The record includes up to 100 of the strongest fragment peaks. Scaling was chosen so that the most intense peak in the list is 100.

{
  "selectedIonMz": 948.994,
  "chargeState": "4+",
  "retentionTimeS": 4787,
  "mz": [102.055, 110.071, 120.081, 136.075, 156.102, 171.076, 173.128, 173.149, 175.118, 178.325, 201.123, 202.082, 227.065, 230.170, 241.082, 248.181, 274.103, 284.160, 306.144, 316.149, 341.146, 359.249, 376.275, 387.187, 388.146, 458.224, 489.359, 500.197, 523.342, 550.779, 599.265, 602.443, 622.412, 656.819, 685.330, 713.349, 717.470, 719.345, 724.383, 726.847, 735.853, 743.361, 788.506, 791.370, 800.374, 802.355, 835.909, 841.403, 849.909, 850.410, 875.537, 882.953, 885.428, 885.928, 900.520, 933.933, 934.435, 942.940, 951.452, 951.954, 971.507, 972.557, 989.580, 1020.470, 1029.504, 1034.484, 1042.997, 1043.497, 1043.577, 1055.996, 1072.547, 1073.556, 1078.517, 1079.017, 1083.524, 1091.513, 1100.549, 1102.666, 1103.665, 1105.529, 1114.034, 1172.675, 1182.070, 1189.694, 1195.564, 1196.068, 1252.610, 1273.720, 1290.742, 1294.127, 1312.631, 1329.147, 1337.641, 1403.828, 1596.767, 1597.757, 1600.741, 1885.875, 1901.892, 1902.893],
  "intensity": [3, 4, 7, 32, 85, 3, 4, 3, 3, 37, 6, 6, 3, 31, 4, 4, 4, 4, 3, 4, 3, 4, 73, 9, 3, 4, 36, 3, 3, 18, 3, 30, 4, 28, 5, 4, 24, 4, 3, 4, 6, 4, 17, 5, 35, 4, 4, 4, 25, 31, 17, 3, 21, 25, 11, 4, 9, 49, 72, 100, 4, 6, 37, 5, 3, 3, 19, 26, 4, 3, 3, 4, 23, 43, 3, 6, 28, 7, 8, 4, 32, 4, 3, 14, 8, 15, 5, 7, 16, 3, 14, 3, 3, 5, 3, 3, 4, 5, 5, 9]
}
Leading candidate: (tmt)-QREEQAEPDGTEVADK(lac)AAYLTSLNSADLLK(tmt)
Chance of being right: 0.75
Could also be: none of these (prob. 0.25)
Matched peaks: y1 at 376.275 | y2 at 489.359 | y3 at 602.443 | y4 at 717.470 | y5 at 788.506 | y6 at 875.537 | y7 at 989.580 | y8 at 1102.666 | y9 at 1189.694 | y10 at 1290.742 | y11 at 1403.828 | b6 at 971.507 | b7 at 1100.549 | b7^2 at 550.779 | b9 at 1312.631 | b9^2 at 656.819 | b10^2 at 685.330 | b11^2 at 735.853 | b12^2 at 800.374 | b13^2 at 849.909 | b14^2 at 885.428 | b15^2 at 942.940 | b16^2 at 1042.997 | b17^2 at 1078.517 | b17^3 at 719.345 | b18^2 at 1114.034 | b19^2 at 1195.564 | y1-NH3 at 359.249 | y7-NH3 at 972.557 | y9-NH3 at 1172.675 | y10-NH3 at 1273.720 | b7-NH3 at 1083.524 | b11-H2O^2 at 726.847 | b12-H2O^2 at 791.370 | b15-H2O^2 at 933.933 | b15-NH3^2 at 934.435 | b16-NH3^2 at 1034.484 | b18-NH3^2 at 1105.529 | b21-NH3^2 at 1294.127 | b22-NH3^2 at 1337.641 | internal-SL-CO at 173.128 | internal-SL at 201.123 | internal-NS at 202.082 | internal-DGT at 274.103 | internal-AAY at 306.144 | internal-DK(lac) at 316.149 | internal-ADK(lac) at 387.187 | internal-NSAD at 388.146 | internal-ADK(lac)A at 458.224 | internal-PDGTE at 500.197 | internal-PDGTEV at 599.265 | imm(E) at 102.055 | imm(Y) at 136.075 | intact tag at 230.170 | b13^2 iso1 at 850.410 | b14^2 iso1 at 885.928 | b16^2 iso1 at 1043.497 | b17^2 iso1 at 1079.017 | y8 iso1 at 1103.665 | b19^2 iso1 at 1196.068

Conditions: The sample derives from Mus musculus. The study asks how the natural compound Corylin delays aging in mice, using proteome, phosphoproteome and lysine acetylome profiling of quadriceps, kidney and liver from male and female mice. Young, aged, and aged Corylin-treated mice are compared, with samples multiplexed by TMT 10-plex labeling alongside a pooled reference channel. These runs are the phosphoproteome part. Sample details: strain: C57BL/6J; material: quadriceps muscle; extract: TiO2 phosphopeptide enrichment (acetyl-lysine flow-through); sex: female; mixed groups: young, aged, aged + Corylin, pooled reference. enzyme=trypsin. The peptides were measured on Orbitrap Fusion Lumos.